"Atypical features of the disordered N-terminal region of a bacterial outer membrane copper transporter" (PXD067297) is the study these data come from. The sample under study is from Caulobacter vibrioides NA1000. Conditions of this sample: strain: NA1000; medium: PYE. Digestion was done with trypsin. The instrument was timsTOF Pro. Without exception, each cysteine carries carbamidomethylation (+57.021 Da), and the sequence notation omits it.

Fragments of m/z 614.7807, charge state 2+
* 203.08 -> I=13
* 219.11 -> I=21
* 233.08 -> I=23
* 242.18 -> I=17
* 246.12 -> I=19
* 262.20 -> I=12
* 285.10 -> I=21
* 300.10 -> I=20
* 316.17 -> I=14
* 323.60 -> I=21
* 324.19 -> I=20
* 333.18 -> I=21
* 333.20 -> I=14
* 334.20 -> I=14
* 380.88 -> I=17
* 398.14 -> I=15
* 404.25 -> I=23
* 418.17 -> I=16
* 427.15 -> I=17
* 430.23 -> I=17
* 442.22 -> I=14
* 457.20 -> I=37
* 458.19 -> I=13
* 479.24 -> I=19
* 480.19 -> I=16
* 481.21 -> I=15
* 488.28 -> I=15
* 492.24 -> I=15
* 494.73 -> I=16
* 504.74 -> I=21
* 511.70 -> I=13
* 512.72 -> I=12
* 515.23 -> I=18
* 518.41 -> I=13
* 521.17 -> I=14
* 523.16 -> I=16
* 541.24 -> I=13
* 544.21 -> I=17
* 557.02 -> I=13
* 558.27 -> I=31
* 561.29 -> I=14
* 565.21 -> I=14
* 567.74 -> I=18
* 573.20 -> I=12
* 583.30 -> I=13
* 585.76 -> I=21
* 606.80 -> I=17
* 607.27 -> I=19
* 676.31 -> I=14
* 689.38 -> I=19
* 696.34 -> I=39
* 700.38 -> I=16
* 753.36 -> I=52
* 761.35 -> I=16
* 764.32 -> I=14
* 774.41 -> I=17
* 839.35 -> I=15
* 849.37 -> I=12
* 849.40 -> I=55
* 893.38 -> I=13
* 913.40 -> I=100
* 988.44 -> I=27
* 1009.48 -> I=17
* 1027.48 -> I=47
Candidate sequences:
1. AMLCGSMAM[Oxidation]IK 45%
2. AMLCGSM[Oxidation]AMIK 45%
From protein: ferredoxin--NADP(+) reductase (CCNA_03314, A0A0H3CCT2) | Species: Caulobacter vibrioides | Observed mass: 1227.547 Da
Assignments for the leading candidate: 203.08 is b(2); 316.17 is b(3); 418.17 is int. LCGS; 457.20 is y(8)^2; 458.19 is b(4)-H2O; 504.74 is y(9)-H2O^2; 696.34 is y(6); 753.36 is y(7); 849.40 is y(8)-CH4SO; 913.40 is y(8)